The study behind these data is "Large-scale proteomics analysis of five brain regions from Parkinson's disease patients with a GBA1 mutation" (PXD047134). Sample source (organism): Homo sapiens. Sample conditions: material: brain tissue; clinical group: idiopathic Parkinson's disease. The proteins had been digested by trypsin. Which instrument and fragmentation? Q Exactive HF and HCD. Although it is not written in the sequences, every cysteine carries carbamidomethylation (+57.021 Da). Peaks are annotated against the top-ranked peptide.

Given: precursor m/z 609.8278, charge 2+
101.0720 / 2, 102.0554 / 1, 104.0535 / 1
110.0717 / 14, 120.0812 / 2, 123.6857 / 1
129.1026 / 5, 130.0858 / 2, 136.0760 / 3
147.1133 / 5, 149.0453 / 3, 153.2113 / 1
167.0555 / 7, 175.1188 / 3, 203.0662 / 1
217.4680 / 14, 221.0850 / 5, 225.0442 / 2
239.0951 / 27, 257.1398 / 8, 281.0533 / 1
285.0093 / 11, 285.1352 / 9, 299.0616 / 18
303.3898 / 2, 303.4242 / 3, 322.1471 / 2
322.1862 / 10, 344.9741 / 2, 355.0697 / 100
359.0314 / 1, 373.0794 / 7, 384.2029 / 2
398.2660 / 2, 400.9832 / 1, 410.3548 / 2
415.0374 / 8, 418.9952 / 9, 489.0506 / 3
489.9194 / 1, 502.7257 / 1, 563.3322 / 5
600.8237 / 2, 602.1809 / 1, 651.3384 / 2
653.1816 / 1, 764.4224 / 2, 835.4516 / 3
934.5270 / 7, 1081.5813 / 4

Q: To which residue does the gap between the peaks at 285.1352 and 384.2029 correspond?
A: Subtraction gives 99.0677, which matches the residue mass of valine (V) (99.0684).

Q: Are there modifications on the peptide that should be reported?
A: No, none.

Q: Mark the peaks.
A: 110.0717 (H immonium); 120.0812 (F immonium); 129.1026 (y1-H2O); 130.0858 (y1-NH3); 147.1133 (y1); 257.1398 (a2); 285.1352 (b2); 384.2029 (b3); 600.8237 (parent-H2O++); 651.3384 (y6); 764.4224 (y7); 835.4516 (y8); 934.5270 (y9); 1081.5813 (y10)

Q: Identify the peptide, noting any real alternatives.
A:
1. HFVALSTNTTK | high, 99%

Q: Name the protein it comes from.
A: Glucose-6-phosphate isomerase (GPI, P06744), residues 242 to 252.

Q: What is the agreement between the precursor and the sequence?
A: From the calculated m/z, 609.8275, an error of +0.5 ppm follows.

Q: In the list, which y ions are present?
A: y1, y6, y7, y8, y9 and y10.

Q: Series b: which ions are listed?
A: b2 and b3.